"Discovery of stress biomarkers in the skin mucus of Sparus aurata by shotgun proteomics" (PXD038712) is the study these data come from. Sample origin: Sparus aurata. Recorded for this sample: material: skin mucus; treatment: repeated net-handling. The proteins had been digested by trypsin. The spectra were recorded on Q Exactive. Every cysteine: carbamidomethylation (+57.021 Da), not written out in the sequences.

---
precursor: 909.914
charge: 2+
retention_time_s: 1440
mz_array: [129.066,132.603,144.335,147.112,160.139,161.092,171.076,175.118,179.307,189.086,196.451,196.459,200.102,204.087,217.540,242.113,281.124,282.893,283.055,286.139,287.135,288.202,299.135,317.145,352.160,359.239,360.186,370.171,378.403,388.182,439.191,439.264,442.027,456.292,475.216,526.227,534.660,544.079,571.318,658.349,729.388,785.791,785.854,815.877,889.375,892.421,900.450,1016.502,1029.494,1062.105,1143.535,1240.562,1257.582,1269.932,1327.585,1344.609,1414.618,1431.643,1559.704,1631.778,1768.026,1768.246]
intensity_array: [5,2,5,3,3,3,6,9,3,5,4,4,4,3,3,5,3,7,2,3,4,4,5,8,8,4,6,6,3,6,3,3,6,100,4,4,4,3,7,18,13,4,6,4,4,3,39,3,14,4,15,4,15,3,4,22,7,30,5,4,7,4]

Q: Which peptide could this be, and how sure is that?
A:
1. STAGASSNNEGNASDPALR | high, 99%

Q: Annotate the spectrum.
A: 129.066 = int. AG; 161.092 = a2; 171.076 = b2-H2O; 175.118 = y1; 189.086 = b2; 200.102 = int. AGA; 242.113 = b3-H2O; 287.135 = int. AGAS; 288.202 = y2; 299.135 = b4-H2O; 317.145 = b4; 359.239 = y3; 360.186 = a5; 370.171 = b5-H2O; 388.182 = b5; 439.264 = y4-NH3; 456.292 = y4; 475.216 = b6; 571.318 = y5; 658.349 = y6; 729.388 = y7; 815.877 = y17 2+; 900.450 = y9; 1029.494 = y10; 1143.535 = y11; 1240.562 = y12-NH3; 1257.582 = y12; 1327.585 = y13-NH3; 1344.609 = y13; 1414.618 = y14-NH3; 1431.643 = y14; 1559.704 = y16

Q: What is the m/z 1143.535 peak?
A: m/z 1143.535 is labelled y11, which refers to the last 11 residues (NEGNASDPALR), charge 1+.